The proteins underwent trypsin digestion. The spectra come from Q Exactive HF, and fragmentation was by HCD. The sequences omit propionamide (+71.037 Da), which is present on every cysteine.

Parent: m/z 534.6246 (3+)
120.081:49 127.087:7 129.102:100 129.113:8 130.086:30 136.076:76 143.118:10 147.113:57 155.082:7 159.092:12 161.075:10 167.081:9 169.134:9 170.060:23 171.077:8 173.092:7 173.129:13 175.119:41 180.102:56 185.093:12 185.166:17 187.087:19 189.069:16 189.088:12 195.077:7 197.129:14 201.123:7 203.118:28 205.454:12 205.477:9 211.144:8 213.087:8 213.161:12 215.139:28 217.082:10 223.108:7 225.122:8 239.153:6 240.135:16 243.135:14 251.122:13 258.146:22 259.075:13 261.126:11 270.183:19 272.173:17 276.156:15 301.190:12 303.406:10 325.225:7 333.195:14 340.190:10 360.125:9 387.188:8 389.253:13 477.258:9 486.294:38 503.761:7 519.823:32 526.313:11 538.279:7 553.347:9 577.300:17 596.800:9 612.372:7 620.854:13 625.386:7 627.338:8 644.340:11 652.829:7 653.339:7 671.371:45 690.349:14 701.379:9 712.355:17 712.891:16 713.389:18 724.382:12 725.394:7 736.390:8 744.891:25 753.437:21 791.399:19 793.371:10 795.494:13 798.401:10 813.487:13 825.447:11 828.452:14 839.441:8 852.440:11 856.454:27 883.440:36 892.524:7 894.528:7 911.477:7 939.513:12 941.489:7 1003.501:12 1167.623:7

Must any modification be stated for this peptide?
Yes. On the peptide: oxidation on M2.

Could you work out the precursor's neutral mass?
Multiplying (m/z − 1.00728) by 3 gives a neutral mass of 1600.852 Da.

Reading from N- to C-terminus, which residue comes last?
Lysine, i.e. K.

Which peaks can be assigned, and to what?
[(129.102, "y1-H2O"), (147.113, "y1"), (671.371, "y12²⁺"), (486.294, "y4"), (519.823, "y9²⁺"), (130.086, "y1-NH3"), (744.891, "y13²⁺"), (258.146, "y2-H2O"), (713.389, "y13-CH4SO²⁺ isotope"), (712.891, "y13-CH4SO²⁺"), (276.156, "y2"), (197.129, "b2-CH4SO"), (620.854, "y11²⁺"), (795.494, "y7"), (389.253, "y7-H2O²⁺"), (261.126, "b2"), (129.113, "R immonium"), (736.390, "y13-NH3²⁺")]

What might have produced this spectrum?
* IM(+15.99)TSDSRPIVPLEK (confidence 99%)

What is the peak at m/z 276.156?
At m/z 276.156: y2, corresponding to the last 2 residues (EK), charge 1+.

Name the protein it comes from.
Nuclear receptor coactivator 7 (NCOA7, Q8NI08), residues 340 to 353.

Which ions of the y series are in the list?
y1, y2, y4, y7, y9, y11, y12 and y13.